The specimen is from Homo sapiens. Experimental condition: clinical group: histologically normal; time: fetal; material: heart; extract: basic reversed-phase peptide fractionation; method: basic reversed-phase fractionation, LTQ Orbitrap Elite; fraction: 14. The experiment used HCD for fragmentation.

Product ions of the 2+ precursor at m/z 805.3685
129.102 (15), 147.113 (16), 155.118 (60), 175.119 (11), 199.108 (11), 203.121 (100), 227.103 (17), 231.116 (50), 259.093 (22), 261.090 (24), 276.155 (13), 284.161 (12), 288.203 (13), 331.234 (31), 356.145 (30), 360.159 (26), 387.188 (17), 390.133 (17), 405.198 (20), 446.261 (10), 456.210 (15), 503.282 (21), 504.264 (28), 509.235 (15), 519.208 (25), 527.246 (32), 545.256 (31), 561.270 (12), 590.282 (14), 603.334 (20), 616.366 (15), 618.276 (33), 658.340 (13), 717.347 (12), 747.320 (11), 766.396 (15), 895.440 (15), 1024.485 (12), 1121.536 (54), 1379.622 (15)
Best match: VMEEPEEYVVEEK (very strong)
Chemical formula: C70H108N14O27S
Mass error: -0.3 ppm
Precursor neutral mass: 1608.722 Da
Order taken from the database: V1-M2
Peak annotations:
147.113  y1
276.155  y2
405.198  y3
504.264  y4
603.334  y5
766.396  y6
895.440  y7
1024.485  y8
1121.536  y9
561.270  y9(2+)
1379.622  y11
231.116  b2
360.159  b3
129.102  y1-H2O
387.188  y3-H2O
747.320  y12-NH3(2+)
203.121  a2
199.108  int(EP-CO)
227.103  int(EP)
259.093  int(EE)
261.090  int(ME)
356.145  int(EEP)
390.133  int(MEE)
519.208  int(PEEY)
618.276  int(PEEYV)
717.347  int(PEEYVV)